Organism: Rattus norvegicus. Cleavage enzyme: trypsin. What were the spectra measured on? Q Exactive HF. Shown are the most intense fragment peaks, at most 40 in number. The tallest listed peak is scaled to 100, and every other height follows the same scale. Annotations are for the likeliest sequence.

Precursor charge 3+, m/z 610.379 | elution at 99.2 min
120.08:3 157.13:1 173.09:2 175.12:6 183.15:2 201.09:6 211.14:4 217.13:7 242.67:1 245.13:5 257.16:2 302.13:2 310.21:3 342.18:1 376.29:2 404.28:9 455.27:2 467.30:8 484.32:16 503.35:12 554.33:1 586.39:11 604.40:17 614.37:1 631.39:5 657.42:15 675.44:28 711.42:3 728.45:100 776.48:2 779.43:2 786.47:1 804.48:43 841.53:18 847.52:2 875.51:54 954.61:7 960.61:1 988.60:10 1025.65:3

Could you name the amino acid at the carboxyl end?
Arginine, R.

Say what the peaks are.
[(175.12, "y1 +R"), (484.32, "y4 +PLV"), (242.67, "y4^2+"), (631.39, "y5 +F"), (728.45, "y6 +P"), (841.53, "y7 +I"), (954.61, "y8 +I"), (1025.65, "y9 +A"), (404.28, "b1 +(+304.21)-V"), (503.35, "b2 +V"), (604.40, "b3 +T"), (675.44, "b4 +A"), (804.48, "b5 +E"), (875.51, "b6 +A"), (988.60, "b7 +I"), (257.16, "y2-NH3"), (467.30, "y4-NH3"), (614.37, "y5-NH3"), (711.42, "y6-NH3"), (586.39, "b3-H2O"), (657.42, "b4-H2O"), (786.47, "b5-H2O"), (376.29, "a1"), (776.48, "a5"), (847.52, "a6"), (960.61, "a7"), (173.09, "internal TA"), (183.15, "internal IP-CO"), (201.09, "internal AE"), (211.14, "internal IP"), (217.13, "internal PF-CO"), (245.13, "internal PF"), (302.13, "internal TAE"), (310.21, "internal PLV"), (342.18, "internal PFP"), (455.27, "internal IPFP"), (554.33, "internal PFPLV"), (120.08, "immonium F")]

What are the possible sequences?
  (+304.21)-VVTAEAIIPFPLVR (confident, 99%)

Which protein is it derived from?
Misato mitochondrial distribution and morphology regulator 1 (Msto1, A0A8I6AIT8), residues 363 to 376.

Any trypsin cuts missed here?
Count: 0.